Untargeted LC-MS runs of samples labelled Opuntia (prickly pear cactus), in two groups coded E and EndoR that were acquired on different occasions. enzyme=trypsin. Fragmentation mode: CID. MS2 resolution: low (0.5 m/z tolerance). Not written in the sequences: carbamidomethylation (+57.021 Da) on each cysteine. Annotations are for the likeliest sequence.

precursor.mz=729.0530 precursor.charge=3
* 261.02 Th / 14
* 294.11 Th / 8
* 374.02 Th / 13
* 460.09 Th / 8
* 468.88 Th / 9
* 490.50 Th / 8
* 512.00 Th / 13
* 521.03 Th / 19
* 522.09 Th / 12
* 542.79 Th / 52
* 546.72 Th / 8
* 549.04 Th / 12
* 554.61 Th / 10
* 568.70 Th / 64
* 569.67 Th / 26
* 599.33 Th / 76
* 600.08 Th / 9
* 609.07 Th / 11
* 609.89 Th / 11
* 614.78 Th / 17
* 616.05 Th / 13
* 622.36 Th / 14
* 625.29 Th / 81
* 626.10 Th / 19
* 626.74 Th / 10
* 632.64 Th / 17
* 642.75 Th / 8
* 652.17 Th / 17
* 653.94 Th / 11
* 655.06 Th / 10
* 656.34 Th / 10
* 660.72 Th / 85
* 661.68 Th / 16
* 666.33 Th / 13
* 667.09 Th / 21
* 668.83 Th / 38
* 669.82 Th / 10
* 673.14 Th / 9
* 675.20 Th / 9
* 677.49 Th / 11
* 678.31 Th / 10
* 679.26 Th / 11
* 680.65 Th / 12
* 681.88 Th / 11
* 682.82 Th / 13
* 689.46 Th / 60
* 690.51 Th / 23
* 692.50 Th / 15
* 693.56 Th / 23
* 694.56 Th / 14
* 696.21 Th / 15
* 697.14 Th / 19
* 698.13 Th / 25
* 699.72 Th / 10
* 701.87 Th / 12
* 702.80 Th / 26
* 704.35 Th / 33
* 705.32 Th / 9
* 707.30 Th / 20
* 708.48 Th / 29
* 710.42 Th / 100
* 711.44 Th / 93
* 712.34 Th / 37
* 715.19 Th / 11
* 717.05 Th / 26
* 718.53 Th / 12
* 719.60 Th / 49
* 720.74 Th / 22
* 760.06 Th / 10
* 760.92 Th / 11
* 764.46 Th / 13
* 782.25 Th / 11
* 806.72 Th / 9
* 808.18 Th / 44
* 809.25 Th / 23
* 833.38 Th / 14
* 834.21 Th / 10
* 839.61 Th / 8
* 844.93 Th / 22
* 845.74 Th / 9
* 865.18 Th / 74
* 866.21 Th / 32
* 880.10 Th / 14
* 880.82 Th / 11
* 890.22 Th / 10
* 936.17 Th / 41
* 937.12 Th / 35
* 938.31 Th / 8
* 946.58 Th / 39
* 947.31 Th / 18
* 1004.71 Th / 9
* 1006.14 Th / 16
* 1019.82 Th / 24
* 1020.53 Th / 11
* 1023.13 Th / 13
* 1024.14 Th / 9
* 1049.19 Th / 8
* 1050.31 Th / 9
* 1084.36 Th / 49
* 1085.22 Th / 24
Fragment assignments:
y2 294.11
b11^2 512.00
y4 521.03
b12^2 568.70
b13^2 625.29
b14^2 660.72
b15^2 689.46
b16^2 782.25
y6 808.18
y15^2 844.93
y7 865.18
y7 iso1 866.21
y8 936.17
b19^2 946.58
b20^2 1019.82
b11 1023.13
b11 iso1 1024.14
y9 1049.19
Candidate: DGGPVAANINNLLAGWTQVFK 0.90
Chemical formula: C99H153N27O29
Precursor mass error: +2.0 ppm
Share of listed intensity explained: 29%
Neutral mass: 2184.137 Da
Specificity: one end was not made by the enzyme
Stretches of unproven order: D1-A6, A7-N11, Q18-V19